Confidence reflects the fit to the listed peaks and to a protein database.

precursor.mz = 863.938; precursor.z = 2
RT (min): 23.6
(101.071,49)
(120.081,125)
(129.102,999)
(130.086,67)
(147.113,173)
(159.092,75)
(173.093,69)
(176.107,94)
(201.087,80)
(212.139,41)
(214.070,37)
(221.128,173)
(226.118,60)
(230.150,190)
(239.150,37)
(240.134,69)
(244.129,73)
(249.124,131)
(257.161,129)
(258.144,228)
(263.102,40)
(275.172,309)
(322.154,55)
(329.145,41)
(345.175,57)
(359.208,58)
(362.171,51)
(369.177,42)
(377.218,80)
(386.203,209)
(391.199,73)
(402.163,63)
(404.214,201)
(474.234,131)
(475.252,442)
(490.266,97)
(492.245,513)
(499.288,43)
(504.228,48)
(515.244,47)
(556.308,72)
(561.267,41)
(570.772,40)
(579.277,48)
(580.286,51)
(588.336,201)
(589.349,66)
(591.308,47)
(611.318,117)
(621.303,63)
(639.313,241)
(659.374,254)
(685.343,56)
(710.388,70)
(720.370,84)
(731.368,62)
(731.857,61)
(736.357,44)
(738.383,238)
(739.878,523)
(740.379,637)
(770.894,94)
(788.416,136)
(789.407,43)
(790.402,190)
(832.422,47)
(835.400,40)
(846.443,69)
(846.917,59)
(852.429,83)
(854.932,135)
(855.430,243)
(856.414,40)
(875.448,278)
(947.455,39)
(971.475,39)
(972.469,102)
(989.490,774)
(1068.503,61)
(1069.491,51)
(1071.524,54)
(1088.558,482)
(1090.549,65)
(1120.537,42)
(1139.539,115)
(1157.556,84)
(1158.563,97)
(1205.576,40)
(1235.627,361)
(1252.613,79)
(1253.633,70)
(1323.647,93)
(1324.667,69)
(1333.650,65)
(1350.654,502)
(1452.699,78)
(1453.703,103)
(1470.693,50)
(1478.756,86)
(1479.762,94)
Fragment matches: y1 +K at 147.11, y2 +Q at 275.17, y3 +E at 404.21, y4 +A at 475.25, y5 +L at 588.34, y6 +A at 659.37, y7 +E at 788.42, y8 +S at 875.45, y9 +N at 989.49, y10 +V at 1088.56, y11 +F at 1235.63, y12 +D at 1350.65, y13 +K at 1478.76, y13++ at 739.88, y14++ +T at 790.40, b2 +FT at 249.12, b3 +K at 377.22, b4 +D at 492.25, b5 +F at 639.31, b6 +V at 738.38, b7 +N at 852.43, b9 +SE at 1068.50, b10 +A at 1139.54, b11 +L at 1252.61, b12 +A at 1323.65, b13 +E at 1452.70, y1-H2O at 129.10, y1-NH3 at 130.09, y2-H2O at 257.16, y2-NH3 at 258.14, y3-H2O at 386.20, y9-H2O at 971.48, y9-NH3 at 972.47, y10-NH3 at 1071.52, y13-NH3++ at 731.37, b3-H2O at 359.21, b4-H2O at 474.23, b5-H2O at 621.30, b6-H2O at 720.37, b7-NH3 at 835.40, b10-H2O++ at 561.27, a2 at 221.13, a5 at 611.32, a6 at 710.39, precursor-H2O++ at 854.93, precursor-NH3++ at 855.43, internal-EA-CO at 173.09, internal-EA at 201.09, internal-TK-H2O at 212.14, internal-TK at 230.15, internal-KD at 244.13, internal-DF at 263.10, internal-AEQ at 329.15, internal-TKD at 345.18, internal-DFV at 362.17, internal-KDF at 391.20, internal-NSEA at 402.16, internal-KDFV at 490.27, Imm-Q at 101.07, Imm-F at 120.08, y13++ 13C at 740.38, b13 13C at 1453.70, y13 13C at 1479.76
Candidate sequences:
1. FTKDFVNSEALAEQK - very strong
Molecular formula: C77H119N19O26; Calculated mass: 1725.8574 Da; Share of listed intensity explained: 85%; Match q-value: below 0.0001
Apparently also in the isolation window: WYNKYHNLPSGAPNNFEGPGPTK, 3+, precursor 863.42. Ions: y5 at 499.29, y6 at 556.31, y8 at 832.42, y11 at 1157.56

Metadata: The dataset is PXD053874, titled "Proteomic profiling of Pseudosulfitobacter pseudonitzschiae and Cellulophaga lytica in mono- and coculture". Species listed for the study: Cellulophaga lytica and Pseudosulfitobacter pseudonitzschiae. Experimental condition: material: cells from agar colonies; medium: RMAR agar (1.2% agar). The digest was prepared with trypsin. Peptides were fragmented with HCD and the spectra were recorded on Orbitrap Exploris 480.